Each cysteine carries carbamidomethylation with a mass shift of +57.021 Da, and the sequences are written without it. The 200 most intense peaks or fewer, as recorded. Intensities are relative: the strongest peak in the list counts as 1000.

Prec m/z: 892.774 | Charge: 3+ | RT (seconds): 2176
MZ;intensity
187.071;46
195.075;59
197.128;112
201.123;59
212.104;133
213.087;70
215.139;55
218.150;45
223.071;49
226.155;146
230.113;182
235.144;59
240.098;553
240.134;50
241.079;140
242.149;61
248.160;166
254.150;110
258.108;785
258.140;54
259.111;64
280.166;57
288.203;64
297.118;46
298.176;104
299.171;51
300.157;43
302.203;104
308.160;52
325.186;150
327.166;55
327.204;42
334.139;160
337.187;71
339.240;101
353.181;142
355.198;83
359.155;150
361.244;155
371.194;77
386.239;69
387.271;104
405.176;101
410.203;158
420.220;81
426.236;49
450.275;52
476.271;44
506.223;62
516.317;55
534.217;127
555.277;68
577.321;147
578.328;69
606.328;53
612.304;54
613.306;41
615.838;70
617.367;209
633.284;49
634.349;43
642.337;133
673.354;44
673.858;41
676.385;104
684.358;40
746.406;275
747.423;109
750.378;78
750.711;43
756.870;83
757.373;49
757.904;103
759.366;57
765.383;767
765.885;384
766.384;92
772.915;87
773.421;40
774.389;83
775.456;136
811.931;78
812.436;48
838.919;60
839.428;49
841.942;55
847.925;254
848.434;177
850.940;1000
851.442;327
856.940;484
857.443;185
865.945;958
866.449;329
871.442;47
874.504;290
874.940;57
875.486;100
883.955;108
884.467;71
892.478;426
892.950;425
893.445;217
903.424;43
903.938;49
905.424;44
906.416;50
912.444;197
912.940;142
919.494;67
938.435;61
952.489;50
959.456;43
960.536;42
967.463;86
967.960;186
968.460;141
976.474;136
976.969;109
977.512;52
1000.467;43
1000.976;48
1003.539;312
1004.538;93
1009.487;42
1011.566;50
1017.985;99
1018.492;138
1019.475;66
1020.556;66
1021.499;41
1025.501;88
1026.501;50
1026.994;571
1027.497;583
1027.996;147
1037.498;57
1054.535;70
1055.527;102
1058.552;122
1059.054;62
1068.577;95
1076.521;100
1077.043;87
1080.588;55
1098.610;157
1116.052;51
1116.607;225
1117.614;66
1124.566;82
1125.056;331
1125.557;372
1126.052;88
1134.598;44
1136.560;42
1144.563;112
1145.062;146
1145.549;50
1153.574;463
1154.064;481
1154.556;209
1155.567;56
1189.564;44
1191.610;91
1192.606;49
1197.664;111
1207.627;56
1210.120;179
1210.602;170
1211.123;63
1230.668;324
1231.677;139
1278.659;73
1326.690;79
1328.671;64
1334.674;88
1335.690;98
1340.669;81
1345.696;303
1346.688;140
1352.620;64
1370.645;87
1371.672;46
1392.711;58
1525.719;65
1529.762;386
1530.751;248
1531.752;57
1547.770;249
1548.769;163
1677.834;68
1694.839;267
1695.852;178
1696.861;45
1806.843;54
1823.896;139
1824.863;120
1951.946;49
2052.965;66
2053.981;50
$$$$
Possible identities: {"EQIGPVTQEFW[+15.9949]DNLEKETEVLR": "strong, 90%"}
Chemical formula: C118H182N30O41
Share of listed intensity explained: 51%
Bonds covered: 18 of 21
Observed mass: 2675.300 Da
Stretches of unproven order: E1-Q2, N13-L14, L21-R22
Labelled peaks: 288.203 y2, 387.271 y3, 516.317 y4, 617.367 y5, 746.406 y6, 874.504 y7, 1003.539 y8, 1230.668 y10, 615.838 y10++, 1345.696 y11, 673.354 y11++, 1547.770 y12, 774.389 y12++, 1694.839 y13, 847.925 y13++, 1823.896 y14, 912.444 y14++, 1951.946 y15, 976.474 y15++, 2052.965 y16, 1026.994 y16++, 1076.521 y17++, 1125.056 y18++, 1153.574 y19++, 1210.120 y20++, 258.108 b2, 371.194 b3, 1098.610 y9-H2O, 1328.671 y11-NH3, 1529.762 y12-H2O, 765.383 y12-H2O++, 1677.834 y13-NH3, 838.919 y13-H2O++, 1806.843 y14-NH3, 903.938 y14-NH3++, 967.463 y15-H2O++, 967.960 y15-NH3++, 1017.985 y16-H2O++, 1018.492 y16-NH3++, 1116.052 y18-H2O++, 1144.563 y19-H2O++, 240.098 b2-H2O, 241.079 b2-NH3, 353.181 b3-H2O, 410.203 b4-H2O, 606.328 b6-H2O, 230.113 a2, 197.128 internal PV, 201.123 internal VT, 242.149 internal QI, 254.150 internal GPV, 280.166 internal PVT-H2O, 298.176 internal PVT, 299.171 internal QIG, 355.198 internal GPVT, 359.155 internal TQE, 405.176 internal QEF, 426.236 internal PVTQ, 506.223 internal TQEF, 555.277 internal PVTQE, 259.111 b2 M+1, 673.858 y11++ M+1, 765.885 y12-H2O++ M+1, 766.384 y12-H2O++ M+2, 848.434 y13++ M+1, 912.940 y14++ M+1, 968.460 y15-NH3++ M+1, 976.969 y15++ M+1, 1004.538 y8 M+1, 1027.497 y16++ M+1, 1027.996 y16++ M+2, 1125.557 y18++ M+1, 1126.052 y18++ M+2, 1145.062 y19-H2O++ M+1, 1231.677 y10 M+1, 1346.688 y11 M+1, 1548.769 y12 M+1, 1695.852 y13 M+1, 1696.861 y13 M+2, 2053.981 y16 M+1

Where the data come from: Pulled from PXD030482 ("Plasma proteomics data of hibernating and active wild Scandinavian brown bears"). Source species: Ursus arctos arctos. Experimental condition: material: blood plasma (EDTA); extract: 50K MWCO filter permeate. Digestion: trypsin. The mass spectrometer used was Q Exactive HF, with HCD as the fragmentation method.